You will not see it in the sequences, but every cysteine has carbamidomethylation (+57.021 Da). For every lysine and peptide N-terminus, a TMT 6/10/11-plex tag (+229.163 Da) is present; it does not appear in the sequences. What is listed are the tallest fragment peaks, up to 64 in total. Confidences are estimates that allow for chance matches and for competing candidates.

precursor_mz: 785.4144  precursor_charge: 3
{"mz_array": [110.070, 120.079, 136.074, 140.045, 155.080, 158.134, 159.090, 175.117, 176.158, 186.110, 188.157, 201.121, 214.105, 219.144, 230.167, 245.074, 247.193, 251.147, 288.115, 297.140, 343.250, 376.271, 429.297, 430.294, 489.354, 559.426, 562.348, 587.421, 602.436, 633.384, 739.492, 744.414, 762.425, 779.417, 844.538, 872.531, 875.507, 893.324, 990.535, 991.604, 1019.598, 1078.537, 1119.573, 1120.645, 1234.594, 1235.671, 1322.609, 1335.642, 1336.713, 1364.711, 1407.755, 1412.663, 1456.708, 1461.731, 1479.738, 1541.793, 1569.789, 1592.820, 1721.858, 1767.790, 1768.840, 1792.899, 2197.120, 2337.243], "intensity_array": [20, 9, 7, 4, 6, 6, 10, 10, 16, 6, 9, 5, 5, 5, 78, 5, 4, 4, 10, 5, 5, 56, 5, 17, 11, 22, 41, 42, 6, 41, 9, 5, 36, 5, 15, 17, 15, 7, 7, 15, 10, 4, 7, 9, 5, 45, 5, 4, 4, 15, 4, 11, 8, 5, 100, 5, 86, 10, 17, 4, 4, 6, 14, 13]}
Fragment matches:
376.27: y1+ +K
562.35: y2+ +W
633.38: y3+ +A
762.43: y4+ +E
875.51: y5+ +I
990.54: y6+ +D
1119.57: y7+ +E
1234.59: y8+ +D
1335.64: y9+ +T
587.42: b1+ +K
872.53: b4+ +PGM
1019.60: b5+ +F
1120.65: b6+ +T
1235.67: b7+ +D
1364.71: b8+ +E
1479.74: b9+ +D
1592.82: b10+ +I
1721.86: b11+ +E
1792.90: b12+ +A
744.41: y4-H2O+
1461.73: b9-H2O+
559.43: a1+
844.54: a4+
991.60: a5+
1336.71: a8+
779.42: precursor-H2O+++
155.08: PG internal
245.07: DE internal
120.08: imm(F)
159.09: imm(W)
230.17: whole tag
Possible identities: {"KPGMFTDEDIEAWK": "highly likely"}
Molecular formula: C99[13C]12H171N20[15N]3O30S; Calculated monoisotopic mass: 2353.2597 Da; Share of listed intensity explained: 67%; Cleavages seen: 11 of 13; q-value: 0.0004; Protein match: Sodium/calcium exchanger membrane region domain-containing protein (NEMVEDRAFT_v1g214543, A7SMH8); Location: 803-816; Species: Nematostella vectensis

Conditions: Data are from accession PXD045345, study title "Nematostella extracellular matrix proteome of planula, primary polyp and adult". The sample was prepared from Nematostella vectensis. Recorded for this sample: material: decellularized mesoglea (extracellular matrix). Digestion was done with trypsin. Spectrometer: Q Exactive.